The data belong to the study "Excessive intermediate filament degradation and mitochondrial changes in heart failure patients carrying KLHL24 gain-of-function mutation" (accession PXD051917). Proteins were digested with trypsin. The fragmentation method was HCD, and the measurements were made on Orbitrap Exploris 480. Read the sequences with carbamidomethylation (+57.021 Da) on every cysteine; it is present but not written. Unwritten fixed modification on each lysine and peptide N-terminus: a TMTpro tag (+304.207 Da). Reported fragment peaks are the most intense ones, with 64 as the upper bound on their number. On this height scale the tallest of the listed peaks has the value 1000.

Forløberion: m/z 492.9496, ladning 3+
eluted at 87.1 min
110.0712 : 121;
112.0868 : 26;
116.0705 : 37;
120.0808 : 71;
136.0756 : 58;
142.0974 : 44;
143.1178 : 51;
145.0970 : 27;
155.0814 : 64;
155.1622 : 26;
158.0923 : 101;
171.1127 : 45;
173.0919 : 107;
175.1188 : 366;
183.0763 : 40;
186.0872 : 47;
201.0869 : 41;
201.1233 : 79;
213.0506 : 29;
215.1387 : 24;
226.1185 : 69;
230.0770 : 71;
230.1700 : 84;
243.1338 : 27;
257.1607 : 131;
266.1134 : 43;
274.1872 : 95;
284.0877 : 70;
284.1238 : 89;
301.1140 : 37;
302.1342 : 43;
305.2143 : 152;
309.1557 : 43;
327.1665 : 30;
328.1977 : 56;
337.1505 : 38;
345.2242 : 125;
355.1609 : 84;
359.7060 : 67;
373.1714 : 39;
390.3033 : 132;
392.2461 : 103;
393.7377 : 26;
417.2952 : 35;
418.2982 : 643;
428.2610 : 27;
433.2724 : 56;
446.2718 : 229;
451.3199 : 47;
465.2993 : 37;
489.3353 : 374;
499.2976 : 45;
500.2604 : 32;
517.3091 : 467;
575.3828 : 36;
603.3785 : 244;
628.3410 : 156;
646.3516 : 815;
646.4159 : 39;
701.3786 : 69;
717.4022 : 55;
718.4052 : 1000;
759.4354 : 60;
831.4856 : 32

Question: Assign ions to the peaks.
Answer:
  175.1188 y1 +R
  274.1872 y2 +V
  345.2242 y3 +A
  446.2718 y4 +T
  517.3091 y5 +A
  646.3516 y6 +E
  759.4354 y7 +I
  418.2982 b1 +L
  489.3353 b2 +A
  603.3785 b3 +N
  718.4052 b4 +D
  831.4856 b5 +I
  158.0923 y1-NH3
  257.1607 y2-NH3
  328.1977 y3-NH3
  428.2610 y4-H2O
  499.2976 y5-H2O
  628.3410 y6-H2O
  701.3786 b4-NH3
  390.3033 a1
  575.3828 a3
  143.1178 int(AV-CO)
  145.0970 int(AT-CO)
  155.0814 int(AT-H2O)
  171.1127 int(AV)
  173.0919 int(AT)
  183.0763 int(EA-H2O)
  186.0872 int(AN)
  201.0869 int(EA)
  215.1387 int(IE-CO)
  230.0770 int(ND)
  243.1338 int(IE)
  284.1238 int(EAT-H2O)
  301.1140 int(AND)
  302.1342 int(EAT)
  373.1714 int(EATA)
  112.0868 imm R-NH3
  305.2143 intact tag

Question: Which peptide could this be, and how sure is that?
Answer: LANDIEATAVR
Confidence: 99%

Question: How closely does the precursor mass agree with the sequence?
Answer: The calculated value is m/z 492.9496, and the resulting error is +0.1 ppm.